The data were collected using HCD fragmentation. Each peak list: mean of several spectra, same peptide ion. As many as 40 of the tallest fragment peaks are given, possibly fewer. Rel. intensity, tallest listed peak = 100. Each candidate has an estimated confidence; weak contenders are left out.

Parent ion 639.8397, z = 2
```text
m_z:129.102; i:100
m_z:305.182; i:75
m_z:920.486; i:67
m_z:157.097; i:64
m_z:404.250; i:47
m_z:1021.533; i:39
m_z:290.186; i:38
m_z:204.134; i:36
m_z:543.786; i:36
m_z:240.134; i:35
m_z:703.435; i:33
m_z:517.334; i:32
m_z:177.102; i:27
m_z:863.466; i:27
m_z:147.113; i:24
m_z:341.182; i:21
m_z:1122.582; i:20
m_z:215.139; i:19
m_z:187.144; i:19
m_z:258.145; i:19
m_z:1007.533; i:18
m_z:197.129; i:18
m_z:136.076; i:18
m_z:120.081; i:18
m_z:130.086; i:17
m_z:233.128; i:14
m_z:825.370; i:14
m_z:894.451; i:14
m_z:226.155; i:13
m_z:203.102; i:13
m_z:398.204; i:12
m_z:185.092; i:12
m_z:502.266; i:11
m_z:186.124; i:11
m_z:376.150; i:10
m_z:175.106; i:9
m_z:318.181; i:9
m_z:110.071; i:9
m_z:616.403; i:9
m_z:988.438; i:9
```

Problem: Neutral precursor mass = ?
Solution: Neutral mass = 2 × (m/z − 1.00728) = 1277.665 Da.

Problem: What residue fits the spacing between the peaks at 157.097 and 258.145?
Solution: The spacing of 101.048 matches threonine (T), whose residue mass is 101.048.

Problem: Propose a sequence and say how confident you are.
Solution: [Carbamyl]-LTTGC[Carbamidomethyl]SVIVTGK
Match probability: 0.99

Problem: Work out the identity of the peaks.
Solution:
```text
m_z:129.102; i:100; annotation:a1
m_z:305.182; i:75; annotation:y3
m_z:920.486; i:67; annotation:y9
m_z:157.097; i:64; annotation:b1
m_z:404.250; i:47; annotation:y4
m_z:1021.533; i:39; annotation:y10
m_z:290.186; i:38; annotation:unknown
m_z:204.134; i:36; annotation:y2
m_z:543.786; i:36; annotation:unknown
m_z:240.134; i:35; annotation:b2-H2O
m_z:703.435; i:33; annotation:y7
m_z:517.334; i:32; annotation:y5
m_z:177.102; i:27; annotation:unknown
m_z:863.466; i:27; annotation:y8
m_z:147.113; i:24; annotation:y1
m_z:341.182; i:21; annotation:b3-H2O
m_z:1122.582; i:20; annotation:y11
m_z:215.139; i:19; annotation:unknown
m_z:187.144; i:19; annotation:unknown
m_z:258.145; i:19; annotation:b2
m_z:1007.533; i:18; annotation:unknown
m_z:197.129; i:18; annotation:unknown
m_z:136.076; i:18; annotation:unknown
m_z:120.081; i:18; annotation:unknown
m_z:130.086; i:17; annotation:y1-NH3
m_z:233.128; i:14; annotation:unknown
m_z:825.370; i:14; annotation:unknown
m_z:894.451; i:14; annotation:unknown
m_z:226.155; i:13; annotation:unknown
m_z:203.102; i:13; annotation:internal TT
m_z:398.204; i:12; annotation:b4-H2O
m_z:185.092; i:12; annotation:internal TT-H2O
m_z:502.266; i:11; annotation:y10-H2O++
m_z:186.124; i:11; annotation:y2-H2O
m_z:376.150; i:10; annotation:unknown
m_z:175.106; i:9; annotation:internal TT-CO
m_z:318.181; i:9; annotation:unknown
m_z:110.071; i:9; annotation:unknown
m_z:616.403; i:9; annotation:y6
m_z:988.438; i:9; annotation:unknown
```

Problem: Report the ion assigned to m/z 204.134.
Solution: m/z 204.134 = y2; the last 2 residues (GK), charge 1+.